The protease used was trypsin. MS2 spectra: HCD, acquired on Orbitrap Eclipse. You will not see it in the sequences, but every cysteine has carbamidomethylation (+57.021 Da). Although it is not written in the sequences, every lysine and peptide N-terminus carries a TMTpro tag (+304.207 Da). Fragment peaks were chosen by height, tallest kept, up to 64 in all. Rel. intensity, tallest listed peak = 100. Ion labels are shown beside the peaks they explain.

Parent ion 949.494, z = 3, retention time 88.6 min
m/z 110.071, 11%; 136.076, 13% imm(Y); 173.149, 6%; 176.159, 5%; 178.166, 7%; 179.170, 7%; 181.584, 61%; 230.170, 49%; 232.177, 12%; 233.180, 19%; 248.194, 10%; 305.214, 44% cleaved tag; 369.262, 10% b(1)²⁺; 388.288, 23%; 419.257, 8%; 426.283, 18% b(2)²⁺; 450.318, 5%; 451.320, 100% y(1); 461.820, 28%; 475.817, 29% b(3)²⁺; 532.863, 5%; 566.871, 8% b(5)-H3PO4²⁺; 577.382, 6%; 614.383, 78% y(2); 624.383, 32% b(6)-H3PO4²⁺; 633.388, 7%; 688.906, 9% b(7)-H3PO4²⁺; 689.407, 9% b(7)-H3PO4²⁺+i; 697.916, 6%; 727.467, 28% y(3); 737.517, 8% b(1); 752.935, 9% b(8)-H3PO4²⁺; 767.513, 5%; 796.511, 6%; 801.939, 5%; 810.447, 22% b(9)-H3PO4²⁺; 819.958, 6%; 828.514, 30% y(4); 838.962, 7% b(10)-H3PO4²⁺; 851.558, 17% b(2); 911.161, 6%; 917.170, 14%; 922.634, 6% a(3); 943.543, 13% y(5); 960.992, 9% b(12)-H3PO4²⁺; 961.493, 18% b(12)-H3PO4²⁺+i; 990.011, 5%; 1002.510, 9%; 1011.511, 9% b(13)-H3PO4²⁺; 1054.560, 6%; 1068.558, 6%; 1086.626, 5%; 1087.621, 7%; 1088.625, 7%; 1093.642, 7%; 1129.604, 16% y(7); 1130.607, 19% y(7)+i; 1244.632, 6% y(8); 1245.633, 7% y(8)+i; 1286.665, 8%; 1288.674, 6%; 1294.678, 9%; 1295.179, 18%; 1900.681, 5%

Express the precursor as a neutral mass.
Using (m/z − 1.00728) × 3, the mass is 2845.460 Da.

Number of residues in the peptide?
Number of residues: 16.

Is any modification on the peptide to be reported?
The answer is yes: phosphorylation on S5.

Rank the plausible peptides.
KNVIS(ph)DEQDGEDTLYK - 99%

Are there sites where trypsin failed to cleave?
The missed-cleavage count is 1, with no cut after K1.

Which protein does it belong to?
Uncharacterized protein PFD1115c (PFD1115c, Q8IFN0), residues 673 to 688.

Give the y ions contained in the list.
y1, y2, y3, y4, y5, y7 and y8.